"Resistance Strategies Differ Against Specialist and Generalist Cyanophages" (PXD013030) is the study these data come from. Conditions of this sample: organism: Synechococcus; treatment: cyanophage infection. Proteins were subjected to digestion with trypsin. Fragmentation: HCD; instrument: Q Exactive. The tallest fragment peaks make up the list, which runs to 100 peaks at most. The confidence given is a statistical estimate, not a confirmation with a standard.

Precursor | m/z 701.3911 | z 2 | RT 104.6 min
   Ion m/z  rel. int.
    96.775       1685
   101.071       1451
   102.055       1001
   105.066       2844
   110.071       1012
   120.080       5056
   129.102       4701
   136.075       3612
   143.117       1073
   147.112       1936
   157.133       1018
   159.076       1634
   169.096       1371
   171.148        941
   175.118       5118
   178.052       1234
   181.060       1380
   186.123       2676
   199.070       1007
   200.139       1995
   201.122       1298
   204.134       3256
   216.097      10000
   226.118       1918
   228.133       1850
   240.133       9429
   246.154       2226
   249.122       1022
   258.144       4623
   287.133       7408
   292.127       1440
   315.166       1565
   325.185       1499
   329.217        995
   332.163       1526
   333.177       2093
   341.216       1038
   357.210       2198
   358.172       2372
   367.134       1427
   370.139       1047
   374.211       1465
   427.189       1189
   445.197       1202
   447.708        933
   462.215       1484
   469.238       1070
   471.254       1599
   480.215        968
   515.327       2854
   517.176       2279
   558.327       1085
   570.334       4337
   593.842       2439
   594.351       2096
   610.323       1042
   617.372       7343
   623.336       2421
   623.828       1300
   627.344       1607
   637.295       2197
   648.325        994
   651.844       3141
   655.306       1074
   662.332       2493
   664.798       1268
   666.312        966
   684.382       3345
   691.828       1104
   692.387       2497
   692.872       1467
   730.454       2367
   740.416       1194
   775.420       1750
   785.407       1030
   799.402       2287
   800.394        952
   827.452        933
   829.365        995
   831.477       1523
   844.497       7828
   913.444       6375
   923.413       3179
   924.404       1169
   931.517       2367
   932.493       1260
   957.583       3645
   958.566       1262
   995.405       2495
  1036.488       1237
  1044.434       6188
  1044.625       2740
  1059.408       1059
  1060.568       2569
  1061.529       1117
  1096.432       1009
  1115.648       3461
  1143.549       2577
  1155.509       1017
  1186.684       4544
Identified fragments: y1 = 175.118, y5 = 617.372, y6 = 730.454, y7 = 844.497, y8 = 957.583, y10 = 1115.648, y10 2+ = 558.327, y11 = 1186.684, y11 2+ = 593.842, b2 = 216.097, b3 = 287.133, b4 = 358.172, b5 = 445.197, b8 = 785.407, b2-NH3 = 199.070, b5-H2O = 427.189, b7-NH3 = 655.306, precursor-H2O 2+ = 692.387, precursor-NH3 2+ = 692.872, internal IGS-H2O = 240.133, internal IGS = 258.144, internal SIN = 315.166, internal INI = 341.216, immonium Q = 101.071
Rank 1: SQAASINIGSK(+57.02)IR - 70%